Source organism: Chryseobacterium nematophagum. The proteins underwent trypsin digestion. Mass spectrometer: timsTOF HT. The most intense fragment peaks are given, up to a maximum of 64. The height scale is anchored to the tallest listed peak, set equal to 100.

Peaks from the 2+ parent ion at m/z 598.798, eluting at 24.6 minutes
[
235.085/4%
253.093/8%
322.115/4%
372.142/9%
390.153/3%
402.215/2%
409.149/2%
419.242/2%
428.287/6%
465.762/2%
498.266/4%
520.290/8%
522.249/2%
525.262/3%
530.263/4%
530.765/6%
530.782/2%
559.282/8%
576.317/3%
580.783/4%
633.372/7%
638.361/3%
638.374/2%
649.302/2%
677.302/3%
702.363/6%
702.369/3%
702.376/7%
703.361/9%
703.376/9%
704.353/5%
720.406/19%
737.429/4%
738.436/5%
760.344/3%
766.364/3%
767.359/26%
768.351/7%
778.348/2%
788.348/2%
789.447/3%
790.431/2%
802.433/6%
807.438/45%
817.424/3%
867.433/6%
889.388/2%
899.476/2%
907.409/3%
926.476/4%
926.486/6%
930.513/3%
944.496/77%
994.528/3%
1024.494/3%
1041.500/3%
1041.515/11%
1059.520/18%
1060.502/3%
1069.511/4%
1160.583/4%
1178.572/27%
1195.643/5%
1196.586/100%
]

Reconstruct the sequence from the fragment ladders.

The precursor at m/z 598.798, charge 2+, has a neutral mass of 1195.581 Da.

From a start of water plus a proton (19.018), the y ions read from the C-terminal end:
y(n) 419.242: +400.224 = a stretch of undetermined residues
y(n) 520.290: +101.048 = T
y(n) 633.372: +113.082 = L/I
y(n) 720.406: +87.034 = S
y(n) 807.438: +87.032 = S
y(n) 944.496: +137.058 = H
y(n) 1059.520: +115.024 = D
Mass difference, last y ion to MH+: 137.07 = H

b series, reading in from the N-terminus, initial value a proton (1.007):
b2 253.093: +252.086 = a gap consistent with D + H
b3 390.153: +137.060 = H
b(n) 677.302: +287.149 = a gap consistent with M + R
b(n) 778.348: +101.046 = T
End of the b ladder to MH+ - H2O: 400.23 = a stretch of undetermined residues

Result: HDHSSLT<400.224>, incomplete where a mass is shown. I and L are not distinguished.

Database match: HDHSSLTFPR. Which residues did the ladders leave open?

400.224 Da is FPR, whose residues add up to 400.222.
Whole peptide: calculated 1195.573 Da, measured 1195.581.

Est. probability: 99%
Assignments: 1196.59 [prec]; 944.50 [y8]; 807.44 [y7]; 720.41 [y6]; 1059.52 [y9]; 1041.52 [y9-H2O]; 703.38 [y6-NH3]; 372.14 [b3-H2O]; 253.09 [b2]; 520.29 [y4]; 633.37 [y5]; 926.49 [y8-H2O]; 235.09 [b2-H2O]; 530.26 [y9++]; 390.15 [b3]; 677.30 [b6]; 760.34 [b7-H2O]; 907.41 [b8-H2O]; 402.22 [y3-NH3]; 778.35 [b7]; 419.24 [y3]; 649.30 [a6]